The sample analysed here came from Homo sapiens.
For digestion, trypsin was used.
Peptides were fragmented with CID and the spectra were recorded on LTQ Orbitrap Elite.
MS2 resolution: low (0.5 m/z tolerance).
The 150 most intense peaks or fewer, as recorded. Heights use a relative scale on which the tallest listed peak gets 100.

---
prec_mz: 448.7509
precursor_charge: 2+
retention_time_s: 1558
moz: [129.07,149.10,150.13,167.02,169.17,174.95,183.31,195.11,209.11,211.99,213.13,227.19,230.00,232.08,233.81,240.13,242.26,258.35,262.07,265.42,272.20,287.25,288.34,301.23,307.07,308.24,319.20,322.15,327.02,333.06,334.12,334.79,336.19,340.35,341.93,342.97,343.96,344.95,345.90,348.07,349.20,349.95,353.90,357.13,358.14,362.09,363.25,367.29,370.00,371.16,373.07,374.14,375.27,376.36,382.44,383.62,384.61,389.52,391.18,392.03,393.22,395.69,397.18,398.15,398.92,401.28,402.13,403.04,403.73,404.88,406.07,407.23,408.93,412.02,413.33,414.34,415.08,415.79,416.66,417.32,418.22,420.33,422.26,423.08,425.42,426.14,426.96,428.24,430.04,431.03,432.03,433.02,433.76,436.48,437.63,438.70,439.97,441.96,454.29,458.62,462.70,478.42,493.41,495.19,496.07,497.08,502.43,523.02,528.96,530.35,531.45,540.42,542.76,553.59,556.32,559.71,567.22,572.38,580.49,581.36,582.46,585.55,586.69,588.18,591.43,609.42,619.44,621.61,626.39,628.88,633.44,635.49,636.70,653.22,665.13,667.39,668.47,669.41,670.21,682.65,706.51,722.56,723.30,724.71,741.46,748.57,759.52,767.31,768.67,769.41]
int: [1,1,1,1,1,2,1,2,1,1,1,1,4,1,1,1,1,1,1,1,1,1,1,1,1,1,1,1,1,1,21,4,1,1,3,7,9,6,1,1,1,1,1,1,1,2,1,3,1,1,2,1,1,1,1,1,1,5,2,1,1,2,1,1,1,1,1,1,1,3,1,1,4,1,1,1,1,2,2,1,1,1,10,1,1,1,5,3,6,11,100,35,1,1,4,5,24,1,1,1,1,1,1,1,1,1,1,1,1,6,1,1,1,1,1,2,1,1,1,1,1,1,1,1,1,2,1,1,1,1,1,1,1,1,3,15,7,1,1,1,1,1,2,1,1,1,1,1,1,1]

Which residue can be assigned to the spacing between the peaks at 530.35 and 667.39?
Measured gap 137.04 versus residue mass 137.06: a match to histidine (H).

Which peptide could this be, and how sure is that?
TQHEILR [good, 85%] / GATPLPQGR [speculative, 10%]
More than one peptide fits the precursor and some of the fragments.

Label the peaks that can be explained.
- y4+, 530.35
- y5+, 667.39
- y5++, 334.12
- b2+, 230.00
- b3+, 367.29
- p-H2O++, 439.97
- y4+ M+1, 531.45
- y5+ M+1, 668.47

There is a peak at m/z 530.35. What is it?
The ion observed at m/z 530.35 is y4+. It represents the last 4 residues (EILR), charge 1+.